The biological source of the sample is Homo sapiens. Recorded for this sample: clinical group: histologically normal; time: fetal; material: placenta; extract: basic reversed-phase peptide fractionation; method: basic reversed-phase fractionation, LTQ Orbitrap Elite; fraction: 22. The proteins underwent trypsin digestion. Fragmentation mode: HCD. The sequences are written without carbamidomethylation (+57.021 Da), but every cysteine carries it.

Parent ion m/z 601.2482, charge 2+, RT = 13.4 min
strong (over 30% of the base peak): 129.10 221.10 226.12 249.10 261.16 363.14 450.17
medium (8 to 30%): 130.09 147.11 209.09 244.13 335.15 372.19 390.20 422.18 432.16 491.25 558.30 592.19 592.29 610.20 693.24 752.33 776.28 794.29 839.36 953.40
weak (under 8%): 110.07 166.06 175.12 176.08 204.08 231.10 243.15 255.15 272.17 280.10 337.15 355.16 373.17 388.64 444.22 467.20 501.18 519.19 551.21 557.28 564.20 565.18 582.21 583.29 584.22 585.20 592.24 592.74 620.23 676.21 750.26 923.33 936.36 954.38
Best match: (-17.03)-QHNSCTTENK
Confidence: 0.99
Other possibilities: none close
Modified residues: cyclisation to pyroglutamate on the N-terminus; Formula: C46H72N16O20S; Taxon: Homo sapiens; Measured neutral mass: 1200.482 Da
Fragment ions: imm H at 110.07, y1-H2O at 129.10, y1-NH3 at 130.09, y1 at 147.11, a2 at 221.10, internal-TE at 231.10, y2-H2O at 243.15, y2-NH3 at 244.13, b2 at 249.10, y2 at 261.16, a3 at 335.15, b3 at 363.14, y3-H2O at 372.19, y3-NH3 at 373.17, y3 at 390.20, a4 at 422.18, b4-H2O at 432.16, b4 at 450.17, y4 at 491.25, b9-H2O++ at 519.19, a5 at 582.21, b5-H2O at 592.19, y5 at 592.29, prec-NH3++ at 592.74, b5 at 610.20, b6-H2O at 693.24, y6 at 752.33, b7-H2O at 794.29, y7 at 839.36, b8-H2O at 923.33, y8 at 953.40